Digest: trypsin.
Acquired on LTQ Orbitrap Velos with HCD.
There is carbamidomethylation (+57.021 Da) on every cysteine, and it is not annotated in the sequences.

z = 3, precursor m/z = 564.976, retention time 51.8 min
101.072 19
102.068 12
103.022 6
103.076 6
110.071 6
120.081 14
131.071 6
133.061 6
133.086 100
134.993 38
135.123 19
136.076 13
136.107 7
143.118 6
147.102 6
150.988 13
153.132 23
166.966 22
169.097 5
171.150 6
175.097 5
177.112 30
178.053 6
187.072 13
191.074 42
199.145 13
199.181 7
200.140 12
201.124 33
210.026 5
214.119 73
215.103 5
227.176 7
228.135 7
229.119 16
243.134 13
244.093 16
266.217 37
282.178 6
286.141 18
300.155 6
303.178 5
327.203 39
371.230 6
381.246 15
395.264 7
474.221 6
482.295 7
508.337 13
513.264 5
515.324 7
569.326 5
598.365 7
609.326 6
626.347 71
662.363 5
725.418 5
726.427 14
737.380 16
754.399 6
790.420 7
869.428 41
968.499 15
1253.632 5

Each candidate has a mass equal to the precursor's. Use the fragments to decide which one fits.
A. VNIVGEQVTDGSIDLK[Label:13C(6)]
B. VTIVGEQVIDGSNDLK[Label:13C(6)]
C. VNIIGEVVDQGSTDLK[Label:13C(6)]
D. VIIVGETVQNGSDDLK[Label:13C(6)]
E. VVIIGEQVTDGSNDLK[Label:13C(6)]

VNIIGEVVDQGSTDLK[Label:13C(6)], listed as C. Matched b and y ions by option: 5 for A, 4 for B, 13 for C, 3 for D and 4 for E.

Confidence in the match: 99%
Fragment matches:
mz,ion
101.072,Imm-Q
135.123,y1-H2O
136.107,y1-NH3
153.132,y1
214.119,b2
266.217,y2
286.141,internal GEV
300.155,internal IGE
327.203,b3
381.246,y3
482.295,y4
569.326,y5
609.326,b6-NH3
626.347,b6
725.418,b7
737.380,y7-NH3
754.399,y7
869.428,y8
968.499,y9
1253.632,y12